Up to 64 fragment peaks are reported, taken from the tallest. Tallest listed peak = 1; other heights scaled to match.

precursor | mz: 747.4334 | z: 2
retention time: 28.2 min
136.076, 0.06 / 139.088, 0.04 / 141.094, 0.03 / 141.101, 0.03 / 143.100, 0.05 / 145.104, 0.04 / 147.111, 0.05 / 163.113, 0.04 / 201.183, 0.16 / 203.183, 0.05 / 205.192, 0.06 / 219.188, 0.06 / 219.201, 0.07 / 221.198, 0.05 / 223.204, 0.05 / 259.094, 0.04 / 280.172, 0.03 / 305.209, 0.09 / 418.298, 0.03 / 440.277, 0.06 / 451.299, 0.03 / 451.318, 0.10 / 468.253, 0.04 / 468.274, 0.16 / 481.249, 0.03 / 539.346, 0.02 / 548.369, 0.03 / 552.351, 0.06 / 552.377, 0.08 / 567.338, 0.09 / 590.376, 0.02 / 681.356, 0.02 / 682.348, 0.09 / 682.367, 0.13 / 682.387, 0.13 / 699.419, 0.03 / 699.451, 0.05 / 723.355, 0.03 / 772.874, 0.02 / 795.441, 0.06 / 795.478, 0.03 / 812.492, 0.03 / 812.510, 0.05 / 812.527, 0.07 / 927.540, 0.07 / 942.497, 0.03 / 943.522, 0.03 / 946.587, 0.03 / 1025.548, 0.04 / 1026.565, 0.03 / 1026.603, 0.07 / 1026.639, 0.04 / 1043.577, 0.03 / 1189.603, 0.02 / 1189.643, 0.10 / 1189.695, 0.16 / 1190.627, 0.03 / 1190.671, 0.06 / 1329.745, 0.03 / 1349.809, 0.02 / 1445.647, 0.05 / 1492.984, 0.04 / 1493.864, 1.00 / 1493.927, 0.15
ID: (+304.21)-YVDIFTK(+304.21) (very high, 98%)
Modifications: an iTRAQ 8-plex tag on the N-terminus and an iTRAQ 8-plex tag on K7; Theoretical neutral mass: 1492.8751 Da; Intensity explained: 46%; Bond coverage: 5 of 6; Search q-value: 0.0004; From protein: glutathione transferase (Ahy_B06g082149, A0A444YMV2); Location: 125-131; Precursor neutral mass: 1492.852 Da
What each peak is:
136.076  Imm-Y
305.209  intact tag
440.277  a1
451.318  y1
468.274  b1
539.346  a2
567.338  b2
682.367  b3
699.419  y3
795.441  b4
795.478  y4-NH3
812.510  y4
927.540  y5
1025.548  b6-H2O
1026.603  y6
1043.577  b6
1493.864  p

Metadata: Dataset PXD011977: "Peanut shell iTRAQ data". The sample comes from Arachis hypogaea. The sample: run type: fraction series; material: shell; extract: high-pH reversed-phase peptide fraction; itraq channels: mixed treatment conditions. Peptides were produced with trypsin as the protease. What were the spectra measured on? TripleTOF 5600.